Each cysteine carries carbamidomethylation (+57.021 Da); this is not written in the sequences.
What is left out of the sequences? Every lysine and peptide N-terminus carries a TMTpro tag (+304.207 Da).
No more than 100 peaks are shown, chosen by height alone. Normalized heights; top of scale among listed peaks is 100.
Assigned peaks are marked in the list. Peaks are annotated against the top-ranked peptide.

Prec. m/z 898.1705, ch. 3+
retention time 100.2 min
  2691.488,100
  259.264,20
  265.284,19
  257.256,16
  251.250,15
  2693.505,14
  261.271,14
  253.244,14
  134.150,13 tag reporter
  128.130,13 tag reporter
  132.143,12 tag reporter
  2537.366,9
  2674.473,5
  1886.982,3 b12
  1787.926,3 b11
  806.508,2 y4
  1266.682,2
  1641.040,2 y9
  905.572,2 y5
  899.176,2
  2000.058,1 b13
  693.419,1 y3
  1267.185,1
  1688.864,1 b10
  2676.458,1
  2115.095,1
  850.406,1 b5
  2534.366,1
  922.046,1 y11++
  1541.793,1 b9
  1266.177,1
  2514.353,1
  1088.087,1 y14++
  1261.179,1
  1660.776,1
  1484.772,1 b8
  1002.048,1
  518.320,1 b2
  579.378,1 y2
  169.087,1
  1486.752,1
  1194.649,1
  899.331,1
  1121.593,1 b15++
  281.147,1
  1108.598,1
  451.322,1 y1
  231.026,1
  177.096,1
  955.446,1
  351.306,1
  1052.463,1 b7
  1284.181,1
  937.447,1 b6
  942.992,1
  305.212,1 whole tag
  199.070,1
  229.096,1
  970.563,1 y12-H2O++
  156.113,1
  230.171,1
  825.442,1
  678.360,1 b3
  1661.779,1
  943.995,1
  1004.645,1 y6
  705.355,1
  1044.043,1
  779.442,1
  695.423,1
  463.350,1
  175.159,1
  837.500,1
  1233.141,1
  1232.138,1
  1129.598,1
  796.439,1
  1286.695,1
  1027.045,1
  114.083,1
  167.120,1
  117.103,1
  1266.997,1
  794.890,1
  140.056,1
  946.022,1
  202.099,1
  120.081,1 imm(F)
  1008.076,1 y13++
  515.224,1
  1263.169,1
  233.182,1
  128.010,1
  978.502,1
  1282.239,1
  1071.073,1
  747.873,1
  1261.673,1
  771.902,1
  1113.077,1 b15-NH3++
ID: NVCGDSDKGFVVINQK
ID confidence: 90%
Mods: only the fixed ones; Monoisotopic mass: 2691.4836 Da; Intensity explained: 20%; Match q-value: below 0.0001; Measured neutral mass: 2691.490 Da

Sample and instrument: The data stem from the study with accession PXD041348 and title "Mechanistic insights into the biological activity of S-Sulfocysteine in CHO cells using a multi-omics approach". The sample derives from Cricetulus griseus. Sample details: run type: fraction series; strain: CHO-K1 GS; material: cells; extract: tryptic peptides, high pH reversed-phase fraction; fraction: fraction 3. Protein digestion was performed with trypsin. The measurements were made on timsTOF Pro.